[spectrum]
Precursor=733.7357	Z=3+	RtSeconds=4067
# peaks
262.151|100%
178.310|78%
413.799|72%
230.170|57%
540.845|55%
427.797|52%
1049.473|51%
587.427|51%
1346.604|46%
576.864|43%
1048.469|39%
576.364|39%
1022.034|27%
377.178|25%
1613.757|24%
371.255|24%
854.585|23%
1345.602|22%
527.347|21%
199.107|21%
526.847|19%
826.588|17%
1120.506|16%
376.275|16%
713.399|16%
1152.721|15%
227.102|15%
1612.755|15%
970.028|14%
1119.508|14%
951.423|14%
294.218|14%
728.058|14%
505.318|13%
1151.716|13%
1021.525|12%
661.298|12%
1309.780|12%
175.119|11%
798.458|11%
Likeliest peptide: [+229.1629]-K[+229.1629]PGLPEAPTNMLDDSR
ID confidence: very strong, 99%
Other possibilities: none
Molecular formula: C89[13C]8H161N23[15N]2O30S
Calculated mass: 2198.1771 Da
Precursor mass error: +3.7 ppm
Intensity explained: 68%
Bonds covered: 9 of 15
Residues the ladder does not order: P2-G3, P5-E6, T9-D13
Annotated peaks: 175.119 [y1], 199.107 [int PT], 227.102 [int PE], 230.170 [tag ion], 262.151 [y2], 294.218 [b1++], 371.255 [b3++], 377.178 [y3], 427.797 [b4++], 540.845 [b6++], 576.364 [b7++], 576.864 [b7++ M+1], 587.427 [b1], 728.058 [prec-NH3+++], 826.588 [a4], 854.585 [b4], 951.423 [y8], 1048.469 [y9], 1049.473 [y9 M+1], 1119.508 [y10], 1120.506 [y10 M+1], 1151.716 [b7], 1152.721 [b7 M+1], 1345.602 [y12], 1612.755 [y15], 1613.757 [y15 M+1]

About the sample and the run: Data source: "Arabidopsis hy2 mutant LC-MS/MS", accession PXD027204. The material is from Arabidopsis thaliana. Recorded for this sample: strain: Col-4; material: seedlings; genotype: wild type; medium: half-strength Murashige and Skoog, 1% sucrose, agar; fraction: 5. Digestion enzyme: trypsin. Recorded with HCD fragmentation (instrument: Orbitrap Fusion Lumos).